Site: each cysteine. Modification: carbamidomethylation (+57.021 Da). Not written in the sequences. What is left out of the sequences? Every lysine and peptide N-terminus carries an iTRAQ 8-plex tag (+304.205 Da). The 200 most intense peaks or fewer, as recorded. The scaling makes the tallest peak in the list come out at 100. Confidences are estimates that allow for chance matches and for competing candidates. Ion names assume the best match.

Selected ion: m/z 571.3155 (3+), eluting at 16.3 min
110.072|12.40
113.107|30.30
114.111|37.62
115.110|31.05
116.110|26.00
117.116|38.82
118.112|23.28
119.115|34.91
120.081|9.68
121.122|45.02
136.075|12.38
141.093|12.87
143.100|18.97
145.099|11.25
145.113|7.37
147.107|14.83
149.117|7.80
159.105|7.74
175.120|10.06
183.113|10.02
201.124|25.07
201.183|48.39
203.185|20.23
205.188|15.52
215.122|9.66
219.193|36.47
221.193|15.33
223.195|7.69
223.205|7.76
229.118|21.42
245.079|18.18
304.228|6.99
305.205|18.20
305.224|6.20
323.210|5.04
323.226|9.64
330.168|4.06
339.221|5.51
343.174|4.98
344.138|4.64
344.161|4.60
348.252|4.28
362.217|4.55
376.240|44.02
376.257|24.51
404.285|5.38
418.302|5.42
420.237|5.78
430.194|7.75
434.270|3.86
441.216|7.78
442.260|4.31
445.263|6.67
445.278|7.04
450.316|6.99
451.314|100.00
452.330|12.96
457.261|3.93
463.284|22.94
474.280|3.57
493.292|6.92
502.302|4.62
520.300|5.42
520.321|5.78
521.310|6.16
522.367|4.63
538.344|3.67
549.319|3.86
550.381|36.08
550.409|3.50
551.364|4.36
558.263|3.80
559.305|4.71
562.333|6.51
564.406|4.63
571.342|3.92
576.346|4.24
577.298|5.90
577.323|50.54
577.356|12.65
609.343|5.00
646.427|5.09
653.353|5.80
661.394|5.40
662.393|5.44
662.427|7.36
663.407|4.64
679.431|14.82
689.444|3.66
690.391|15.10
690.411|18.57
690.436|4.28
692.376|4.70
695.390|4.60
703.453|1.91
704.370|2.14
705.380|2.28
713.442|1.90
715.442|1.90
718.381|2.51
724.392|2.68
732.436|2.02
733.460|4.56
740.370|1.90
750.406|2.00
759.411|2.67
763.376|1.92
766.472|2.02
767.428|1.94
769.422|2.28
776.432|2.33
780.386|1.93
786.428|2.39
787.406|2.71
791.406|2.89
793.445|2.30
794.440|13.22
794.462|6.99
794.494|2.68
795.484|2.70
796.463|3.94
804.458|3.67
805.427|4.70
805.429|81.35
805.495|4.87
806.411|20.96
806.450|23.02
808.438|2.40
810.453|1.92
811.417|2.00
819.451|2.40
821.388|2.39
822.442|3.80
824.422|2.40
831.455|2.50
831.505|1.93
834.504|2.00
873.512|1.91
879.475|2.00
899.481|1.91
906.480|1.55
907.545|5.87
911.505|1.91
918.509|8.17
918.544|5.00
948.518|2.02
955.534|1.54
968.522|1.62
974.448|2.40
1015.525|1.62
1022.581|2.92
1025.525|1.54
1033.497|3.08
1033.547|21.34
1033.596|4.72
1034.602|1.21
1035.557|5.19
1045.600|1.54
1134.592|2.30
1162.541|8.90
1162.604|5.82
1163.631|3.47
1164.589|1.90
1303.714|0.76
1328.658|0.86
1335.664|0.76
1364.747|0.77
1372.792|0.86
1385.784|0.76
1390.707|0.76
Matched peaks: [(451.314, "y(1)"), (550.381, "y(2)"), (679.431, "y(3)"), (794.462, "y(4)"), (907.545, "y(5)"), (1022.581, "y(6)"), (376.257, "b(1)"), (463.284, "b(2)"), (520.300, "b(3)"), (577.323, "b(4)"), (690.411, "b(5)"), (805.429, "b(6)"), (918.509, "b(7)"), (1033.547, "b(8)"), (1162.604, "b(9)"), (662.393, "y(3)-NH3"), (776.432, "y(4)-H2O"), (445.263, "y(5)-H2O++"), (445.278, "b(2)-H2O"), (502.302, "b(3)-H2O"), (559.305, "b(4)-H2O"), (1015.525, "b(8)-H2O"), (348.252, "a(1)"), (1134.592, "a(9)"), (113.107, "reporter ion"), (114.111, "reporter ion"), (115.110, "reporter ion"), (116.110, "reporter ion"), (117.116, "reporter ion"), (118.112, "reporter ion"), (119.115, "reporter ion"), (121.122, "reporter ion")]
Match: ASGGLDIDEVK
Match confidence: 99%
Chemical formula: C60[13C]14H126N18[15N]2O25
Matched intensity: 44%

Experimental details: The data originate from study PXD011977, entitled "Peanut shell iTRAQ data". The sample was prepared from Arachis hypogaea. Recorded for this sample: run type: fraction series; material: shell; extract: high-pH reversed-phase peptide fraction; itraq channels: mixed treatment conditions. Digested with trypsin. The mass spectrometer was TripleTOF 5600.